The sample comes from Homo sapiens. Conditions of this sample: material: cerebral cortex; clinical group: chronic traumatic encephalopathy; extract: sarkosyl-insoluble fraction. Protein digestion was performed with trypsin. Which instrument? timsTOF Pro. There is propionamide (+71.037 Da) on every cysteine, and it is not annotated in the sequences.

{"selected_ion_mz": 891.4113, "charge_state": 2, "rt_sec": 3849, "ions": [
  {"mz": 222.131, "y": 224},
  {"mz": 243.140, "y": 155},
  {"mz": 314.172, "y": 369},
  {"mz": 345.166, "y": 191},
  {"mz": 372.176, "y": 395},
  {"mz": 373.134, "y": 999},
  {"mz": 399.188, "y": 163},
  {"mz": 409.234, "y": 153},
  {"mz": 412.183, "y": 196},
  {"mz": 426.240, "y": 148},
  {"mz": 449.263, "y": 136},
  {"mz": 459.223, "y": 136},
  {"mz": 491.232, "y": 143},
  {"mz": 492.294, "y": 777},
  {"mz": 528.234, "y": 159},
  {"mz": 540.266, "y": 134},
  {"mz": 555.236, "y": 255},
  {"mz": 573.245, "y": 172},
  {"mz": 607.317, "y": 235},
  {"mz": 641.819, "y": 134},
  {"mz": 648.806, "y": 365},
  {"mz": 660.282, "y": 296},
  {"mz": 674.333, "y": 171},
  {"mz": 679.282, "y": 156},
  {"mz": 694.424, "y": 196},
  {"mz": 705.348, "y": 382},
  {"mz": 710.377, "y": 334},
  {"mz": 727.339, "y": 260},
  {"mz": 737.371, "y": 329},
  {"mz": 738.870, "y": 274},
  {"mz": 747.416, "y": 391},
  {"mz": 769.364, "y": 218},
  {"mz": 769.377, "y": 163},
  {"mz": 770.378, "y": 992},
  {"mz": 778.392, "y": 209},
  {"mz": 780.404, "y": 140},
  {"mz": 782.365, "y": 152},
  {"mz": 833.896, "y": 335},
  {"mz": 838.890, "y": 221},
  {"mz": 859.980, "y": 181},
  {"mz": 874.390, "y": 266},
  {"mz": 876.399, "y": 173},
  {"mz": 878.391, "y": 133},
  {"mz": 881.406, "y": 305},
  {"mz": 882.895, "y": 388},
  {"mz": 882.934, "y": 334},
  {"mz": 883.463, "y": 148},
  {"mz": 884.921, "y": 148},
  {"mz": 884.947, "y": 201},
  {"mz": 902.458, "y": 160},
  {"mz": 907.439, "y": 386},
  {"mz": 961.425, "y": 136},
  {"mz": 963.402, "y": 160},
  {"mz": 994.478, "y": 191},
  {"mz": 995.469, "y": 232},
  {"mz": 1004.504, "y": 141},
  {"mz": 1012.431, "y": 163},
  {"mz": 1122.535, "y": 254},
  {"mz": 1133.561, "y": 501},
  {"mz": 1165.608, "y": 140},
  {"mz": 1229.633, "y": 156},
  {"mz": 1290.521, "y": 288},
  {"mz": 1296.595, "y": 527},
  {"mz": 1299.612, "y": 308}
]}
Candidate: DEQLSSQSHYDFGLR
Est. probability: 0.99
Not ruled out: none close
Chemical formula: C76H112N22O28 | Intensity explained: 42% | Specificity: one end was not made by the enzyme | Order not shown by the fragments: F12-R15
What each peak is: 492.294 y4 | 607.317 y5 | 770.378 y6 | 907.439 y7 | 994.478 y8 | 1122.535 y9 | 1296.595 y11 | 648.806 y11^2+ | 705.348 y12^2+ | 769.377 y13^2+ | 833.896 y14^2+ | 373.134 b3 | 573.245 b5 | 660.282 b6 | 1012.431 b9 | 1290.521 b11 | 555.236 b5-H2O | 882.895 p-NH3^2+